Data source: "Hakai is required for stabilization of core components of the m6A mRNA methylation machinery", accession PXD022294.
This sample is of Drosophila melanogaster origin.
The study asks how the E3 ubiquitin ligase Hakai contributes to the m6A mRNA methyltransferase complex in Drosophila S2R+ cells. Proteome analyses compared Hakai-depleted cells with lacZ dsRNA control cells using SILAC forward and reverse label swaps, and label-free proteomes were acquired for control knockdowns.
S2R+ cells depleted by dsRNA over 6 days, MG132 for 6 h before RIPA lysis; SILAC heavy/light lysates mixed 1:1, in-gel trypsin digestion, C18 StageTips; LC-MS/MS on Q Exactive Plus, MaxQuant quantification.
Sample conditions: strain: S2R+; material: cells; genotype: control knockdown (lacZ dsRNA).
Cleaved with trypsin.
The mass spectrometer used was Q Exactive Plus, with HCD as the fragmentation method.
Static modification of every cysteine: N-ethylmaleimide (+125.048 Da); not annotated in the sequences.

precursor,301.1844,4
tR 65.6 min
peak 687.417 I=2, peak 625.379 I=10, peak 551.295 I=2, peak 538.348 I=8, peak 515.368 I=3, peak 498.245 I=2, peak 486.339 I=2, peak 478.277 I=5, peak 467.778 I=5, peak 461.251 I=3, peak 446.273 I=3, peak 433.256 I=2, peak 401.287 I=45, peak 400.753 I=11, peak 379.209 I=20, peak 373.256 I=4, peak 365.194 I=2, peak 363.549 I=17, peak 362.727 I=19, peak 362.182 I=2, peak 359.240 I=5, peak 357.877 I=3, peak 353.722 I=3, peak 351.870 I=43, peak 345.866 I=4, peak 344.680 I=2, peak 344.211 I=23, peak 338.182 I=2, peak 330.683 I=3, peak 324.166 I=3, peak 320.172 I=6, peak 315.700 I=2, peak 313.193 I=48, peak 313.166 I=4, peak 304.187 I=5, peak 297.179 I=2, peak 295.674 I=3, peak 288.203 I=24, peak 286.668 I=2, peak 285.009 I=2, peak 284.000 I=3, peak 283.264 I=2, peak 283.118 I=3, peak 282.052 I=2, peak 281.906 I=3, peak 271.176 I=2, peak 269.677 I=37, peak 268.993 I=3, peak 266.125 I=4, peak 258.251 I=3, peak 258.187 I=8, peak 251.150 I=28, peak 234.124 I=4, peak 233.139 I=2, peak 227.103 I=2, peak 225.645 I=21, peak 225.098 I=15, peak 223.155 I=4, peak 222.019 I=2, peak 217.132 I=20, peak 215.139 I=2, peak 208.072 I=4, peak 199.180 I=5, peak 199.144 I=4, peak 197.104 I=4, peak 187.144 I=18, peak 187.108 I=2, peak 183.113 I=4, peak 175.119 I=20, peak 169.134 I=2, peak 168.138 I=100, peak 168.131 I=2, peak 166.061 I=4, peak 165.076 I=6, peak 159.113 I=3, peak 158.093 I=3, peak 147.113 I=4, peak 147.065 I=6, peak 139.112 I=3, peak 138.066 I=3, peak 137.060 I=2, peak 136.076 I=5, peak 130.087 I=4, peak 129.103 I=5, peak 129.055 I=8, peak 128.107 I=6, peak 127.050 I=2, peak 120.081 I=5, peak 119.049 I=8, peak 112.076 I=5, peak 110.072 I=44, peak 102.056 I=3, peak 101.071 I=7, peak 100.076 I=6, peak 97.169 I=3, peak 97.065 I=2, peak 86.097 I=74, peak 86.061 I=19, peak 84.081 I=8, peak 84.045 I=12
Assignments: 175.119 y1 +R | 288.203 y2 +I | 401.287 y3 +L | 538.348 y4 +H | 269.677 y4²⁺ | 625.379 y5 +S | 313.193 y5²⁺ | 362.727 y6²⁺ +V | 363.549 y9³⁺ +HQV | 251.150 b2 +LH | 379.209 b3 +Q | 478.277 b4 +V | 158.093 y1-NH3 | 271.176 y2-NH3 | 304.187 y5-H2O²⁺ | 353.722 y6-H2O²⁺ | 467.778 y8-NH3²⁺ | 233.139 b2-H2O | 362.182 b3-NH3 | 461.251 b4-NH3 | 223.155 a2 | 159.113 int. VS-CO | 187.108 int. VS | 197.104 int. SH-CO | 199.144 int. VV | 225.098 int. SH | 266.125 int. HQ | 320.172 int. SHL-H2O | 324.166 int. VSH | 338.182 int. SHL | 365.194 int. HQV | 84.045 Imm-Q-NH3 | 86.097 Imm-L/I | 101.071 Imm-Q | 110.072 Imm-H
Sequence: LHQVVSHLIR
Confidence: 0.99
Close rivals: none in contention
Modified residues: none; Elemental formula: C54H92N18O13; Theoretical neutral mass: 1200.7091 Da; Explained intensity: 52%; Bonds covered: 9 of 9; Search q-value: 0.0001; Species: Drosophila melanogaster; Residues the ladder does not order: none